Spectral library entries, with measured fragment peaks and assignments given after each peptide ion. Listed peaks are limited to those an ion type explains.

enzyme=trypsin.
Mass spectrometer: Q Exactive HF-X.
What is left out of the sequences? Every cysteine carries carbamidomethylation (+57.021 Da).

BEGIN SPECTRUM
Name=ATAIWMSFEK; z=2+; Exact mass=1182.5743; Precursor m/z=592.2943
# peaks
102.054, 15.5% "immonium E"
120.080, 57.8% "immonium F"
129.102, 45.1% "y1-H2O"
130.085, 23.7% "y1-NH3"
145.096, 46.1% "a2"
147.112, 41.9% "y1"
155.080, 72.2% "b2-H2O"
159.090, 45.4% "immonium W"
173.091, 32.4% "b2"
226.117, 100.0% "b3-H2O"
244.127, 18.2% "b3"
276.153, 18.7% "y2"
423.220, 24.2% "y3"
510.252, 43.4% "y4"
641.291, 48.3% "y5"
827.371, 92.3% "y6"
940.448, 26.1% "y7"
1011.483, 25.6% "y8"
END SPECTRUM
ID confidence: 0.99